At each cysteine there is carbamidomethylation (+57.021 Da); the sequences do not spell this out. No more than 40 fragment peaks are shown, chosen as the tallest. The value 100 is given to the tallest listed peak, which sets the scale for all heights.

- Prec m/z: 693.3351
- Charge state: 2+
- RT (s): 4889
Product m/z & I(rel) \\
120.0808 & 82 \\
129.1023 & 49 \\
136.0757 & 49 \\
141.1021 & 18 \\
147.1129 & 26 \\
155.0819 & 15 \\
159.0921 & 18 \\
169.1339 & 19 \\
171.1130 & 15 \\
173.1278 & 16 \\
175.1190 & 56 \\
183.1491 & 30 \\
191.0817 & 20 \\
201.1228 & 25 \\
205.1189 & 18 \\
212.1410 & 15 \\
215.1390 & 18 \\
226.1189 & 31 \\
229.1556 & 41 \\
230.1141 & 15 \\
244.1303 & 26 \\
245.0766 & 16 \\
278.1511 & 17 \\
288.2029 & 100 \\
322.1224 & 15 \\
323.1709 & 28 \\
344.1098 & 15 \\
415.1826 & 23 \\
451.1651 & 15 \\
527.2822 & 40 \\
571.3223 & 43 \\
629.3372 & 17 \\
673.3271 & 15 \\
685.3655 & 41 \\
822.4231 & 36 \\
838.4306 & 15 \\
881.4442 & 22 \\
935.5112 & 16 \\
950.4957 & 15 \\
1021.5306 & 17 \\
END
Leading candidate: [Carbamyl]-FMELHNPADLR [45%]; or [Carbamyl]-FMEIHNPADLR [45%]
I/L variants: identical fragment masses.
Ions assigned, taking the likeliest candidate:
| m/z | ion |
|---|---|
| 120.0808 | immonium F |
| 175.1190 | y1 |
| 191.0817 | b1 |
| 288.2029 | y2 |
| 322.1224 | b2 |
| 451.1651 | b3 |
| 571.3223 | y5 |
| 685.3655 | y6 |
| 822.4231 | y7 |
| 935.5112 | y8 |

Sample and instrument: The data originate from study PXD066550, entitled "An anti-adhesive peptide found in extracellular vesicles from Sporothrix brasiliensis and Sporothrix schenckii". Sample source (organism): Sporothrix sp. Digestion of the proteins employed trypsin. Fragmentation was carried out by HCD, with Orbitrap Exploris 480 as the instrument.